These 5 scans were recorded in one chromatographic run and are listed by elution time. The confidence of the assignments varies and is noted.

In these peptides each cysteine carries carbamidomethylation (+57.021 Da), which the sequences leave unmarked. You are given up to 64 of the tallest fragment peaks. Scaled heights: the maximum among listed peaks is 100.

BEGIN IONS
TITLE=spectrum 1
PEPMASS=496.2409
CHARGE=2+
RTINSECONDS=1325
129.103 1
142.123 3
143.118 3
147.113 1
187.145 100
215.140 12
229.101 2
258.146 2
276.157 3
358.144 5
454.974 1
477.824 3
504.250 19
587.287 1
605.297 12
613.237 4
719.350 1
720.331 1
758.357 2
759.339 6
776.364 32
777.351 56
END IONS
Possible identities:
* TIGN[Deamidated]TPMEK | near certain
Error: -2.0 ppm
Protein: Photoreceptor-specific nuclear receptor (NR2E3, Q9Y5X4)
Species: Homo sapiens
Interpreted peaks: {"187.15": "a2", "777.35": "y7", "504.25": "y4", "605.30": "y5", "215.14": "b2", "759.34": "y7-H2O", "358.14": "internal PME", "276.16": "y2", "229.10": "internal PM", "258.15": "y2-H2O", "129.10": "y1-H2O", "147.11": "y1", "720.33": "y6", "587.29": "y5-H2O"}

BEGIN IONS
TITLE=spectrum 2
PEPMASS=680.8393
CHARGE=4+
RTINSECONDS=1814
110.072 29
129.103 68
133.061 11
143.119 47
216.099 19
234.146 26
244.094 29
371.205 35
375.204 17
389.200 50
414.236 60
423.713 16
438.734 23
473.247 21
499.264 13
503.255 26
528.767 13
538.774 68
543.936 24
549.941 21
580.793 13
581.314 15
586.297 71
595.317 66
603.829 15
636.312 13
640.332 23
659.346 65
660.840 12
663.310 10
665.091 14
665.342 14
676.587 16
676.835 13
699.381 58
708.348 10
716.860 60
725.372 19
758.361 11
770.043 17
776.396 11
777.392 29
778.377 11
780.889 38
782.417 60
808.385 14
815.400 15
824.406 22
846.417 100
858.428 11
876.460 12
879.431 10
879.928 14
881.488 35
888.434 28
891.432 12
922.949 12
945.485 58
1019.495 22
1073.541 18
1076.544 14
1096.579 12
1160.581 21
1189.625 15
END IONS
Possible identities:
* GLKDPEHVEALQDQSQVM[Oxidation]LSQHSK | near certain
Error: +1.7 ppm
Protein: Photoreceptor-specific nuclear receptor (NR2E3, Q9Y5X4)
Species: Homo sapiens
Interpreted peaks: {"846.42": "y7", "586.30": "y5", "538.77": "b10++", "129.10": "y1-H2O", "595.32": "b11++", "659.35": "b12++", "414.24": "b4", "782.42": "y7-CH4SO", "716.86": "b13++", "699.38": "y6", "945.49": "y8", "389.20": "b7++", "143.12": "a2", "780.89": "b14++", "881.49": "y8-CH4SO", "371.21": "y3", "777.39": "b7", "110.07": "H immonium", "244.09": "internal QD", "888.43": "b16++", "234.15": "y2", "503.26": "b9++", "438.73": "b8++", "640.33": "b6", "824.41": "b15++", "549.94": "b15+++", "473.25": "y8++", "1160.58": "y10", "216.10": "internal QS", "1073.54": "y9", "676.59": "precursor-NH3++++", "423.71": "y7++", "815.40": "b15-H2O++", "1189.63": "b11", "1076.54": "b10", "879.93": "b16-NH3++", "636.31": "y11-NH3++", "676.84": "precursor-NH3++++ isotope", "499.26": "y4", "528.77": "y9-NH3++", "580.79": "y10++", "1096.58": "y10-CH4SO", "876.46": "b8", "922.95": "y16++", "858.43": "y15++", "663.31": "internal PEHVEA", "879.43": "b16-H2O++", "708.35": "b13-NH3++"}

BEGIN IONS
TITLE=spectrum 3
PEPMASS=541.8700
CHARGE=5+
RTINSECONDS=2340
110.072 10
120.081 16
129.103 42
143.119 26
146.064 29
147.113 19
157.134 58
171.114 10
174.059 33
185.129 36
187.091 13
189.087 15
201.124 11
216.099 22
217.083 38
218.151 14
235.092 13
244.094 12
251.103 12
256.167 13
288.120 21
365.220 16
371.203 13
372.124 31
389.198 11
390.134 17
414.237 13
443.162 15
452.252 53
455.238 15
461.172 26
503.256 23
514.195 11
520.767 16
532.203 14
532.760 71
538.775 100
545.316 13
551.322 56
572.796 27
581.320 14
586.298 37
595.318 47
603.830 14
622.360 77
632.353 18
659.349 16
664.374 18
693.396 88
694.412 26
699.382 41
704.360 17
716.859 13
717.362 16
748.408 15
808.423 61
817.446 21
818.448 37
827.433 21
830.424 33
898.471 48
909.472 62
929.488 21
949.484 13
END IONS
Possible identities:
* GLKDPEHVEALQDQ[Deamidated]SQVMLSQHSK | likely
* GLKDPEHVEALQDQSQVMLSQHSK isolated at M+1 | long shot
* GLKDPEHVEALQDQSQ[Deamidated]VMLSQHSK | long shot
Protein: Photoreceptor-specific nuclear receptor (NR2E3, Q9Y5X4)
Species: Homo sapiens
Interpreted peaks for the first candidate: {"538.78": "b10++", "595.32": "b11++", "129.10": "y1-H2O", "699.38": "y6", "586.30": "y5", "830.42": "y7", "572.80": "y10++", "143.12": "a2", "503.26": "b9++", "929.49": "y8", "147.11": "y1", "520.77": "y9-NH3++", "717.36": "b13++ isotope", "659.35": "b12++", "414.24": "b4", "716.86": "b13++", "371.20": "y3", "389.20": "b7++", "110.07": "H immonium", "171.11": "b2"}

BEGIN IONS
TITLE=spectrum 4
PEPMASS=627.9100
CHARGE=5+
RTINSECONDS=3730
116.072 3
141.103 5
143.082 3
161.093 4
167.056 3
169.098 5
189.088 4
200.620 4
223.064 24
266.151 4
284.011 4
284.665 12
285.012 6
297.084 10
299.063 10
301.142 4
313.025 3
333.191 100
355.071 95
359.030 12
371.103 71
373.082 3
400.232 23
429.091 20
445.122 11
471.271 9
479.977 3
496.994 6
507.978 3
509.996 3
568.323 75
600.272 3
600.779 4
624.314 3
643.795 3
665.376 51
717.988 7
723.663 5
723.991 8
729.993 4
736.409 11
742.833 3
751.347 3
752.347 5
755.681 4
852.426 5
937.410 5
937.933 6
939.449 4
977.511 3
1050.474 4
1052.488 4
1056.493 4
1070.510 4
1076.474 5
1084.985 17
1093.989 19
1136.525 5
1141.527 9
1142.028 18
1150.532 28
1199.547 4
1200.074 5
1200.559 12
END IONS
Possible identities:
* STAQVHLDSMESNTESRPESLVAPPAPAGR isolated at M+1 | very likely
Protein: Photoreceptor-specific nuclear receptor (NR2E3, Q9Y5X4)
Species: Homo sapiens
Interpreted peaks: {"333.19": "y7++", "568.32": "y6", "665.38": "y7", "1150.53": "b21++", "400.23": "y4", "1093.99": "b20++", "1142.03": "b21-NH3++", "1084.99": "b20-H2O++", "284.67": "y6++", "1200.56": "b11 isotope", "736.41": "y8", "1141.53": "b21-H2O++", "471.27": "y5", "169.10": "internal AP", "1200.07": "b22++", "141.10": "internal AP-CO", "852.43": "b8", "189.09": "b2", "1199.55": "b11", "1050.47": "b19++", "200.62": "y4++", "266.15": "internal APP", "939.45": "b9", "600.78": "b11++ isotope", "1052.49": "b10-H2O", "161.09": "a2", "600.27": "b11++", "643.80": "b12++", "624.31": "b6"}

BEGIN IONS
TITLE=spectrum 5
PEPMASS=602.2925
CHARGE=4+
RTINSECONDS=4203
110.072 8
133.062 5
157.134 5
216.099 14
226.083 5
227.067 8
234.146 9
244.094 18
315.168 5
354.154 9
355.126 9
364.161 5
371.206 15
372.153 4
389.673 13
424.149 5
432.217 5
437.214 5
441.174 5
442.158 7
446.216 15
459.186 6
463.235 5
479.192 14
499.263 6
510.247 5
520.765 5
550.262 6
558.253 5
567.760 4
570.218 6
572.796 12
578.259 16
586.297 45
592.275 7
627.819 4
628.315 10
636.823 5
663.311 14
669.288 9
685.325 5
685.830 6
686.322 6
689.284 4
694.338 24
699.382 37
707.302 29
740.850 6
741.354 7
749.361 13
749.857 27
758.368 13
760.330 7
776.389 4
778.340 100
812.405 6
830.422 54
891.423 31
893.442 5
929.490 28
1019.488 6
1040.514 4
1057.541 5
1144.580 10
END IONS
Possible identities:
* DPEHVEALQDQSQVMLSQHSK | near certain
Error: +5.3 ppm
Protein: Photoreceptor-specific nuclear receptor (NR2E3, Q9Y5X4)
Species: Homo sapiens
Interpreted peaks: {"778.34": "b7", "830.42": "y7", "586.30": "y5", "699.38": "y6", "891.42": "b8", "707.30": "b6", "929.49": "y8", "749.86": "y13-NH3++", "694.34": "y12++", "244.09": "internal QD", "578.26": "b5", "371.21": "y3", "446.22": "b8++", "663.31": "internal PEHVEA", "479.19": "b4", "216.10": "internal QS", "749.36": "y13-H2O++", "389.67": "b7++", "758.37": "y13++", "572.80": "y10++", "1144.58": "y10", "628.32": "y11-NH3++", "234.15": "y2", "354.15": "b6++", "110.07": "H immonium", "760.33": "b7-H2O", "592.28": "internal PEHVE", "499.26": "y4", "1019.49": "b9", "812.41": "y7-H2O", "685.83": "y12-NH3++", "459.19": "internal QDQS", "550.26": "a5", "1057.54": "y9", "510.25": "b9++", "463.24": "internal PEHV", "315.17": "internal SQV", "437.21": "b8-H2O++", "636.82": "y11++", "364.16": "internal PEH", "520.77": "y9-NH3++", "627.82": "y11-H2O++", "567.76": "b10++", "372.15": "internal QDQ"}

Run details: The sample originates from Homo sapiens. The protein sample was treated with trypsin for digestion. The technique used to fragment the peptides was HCD.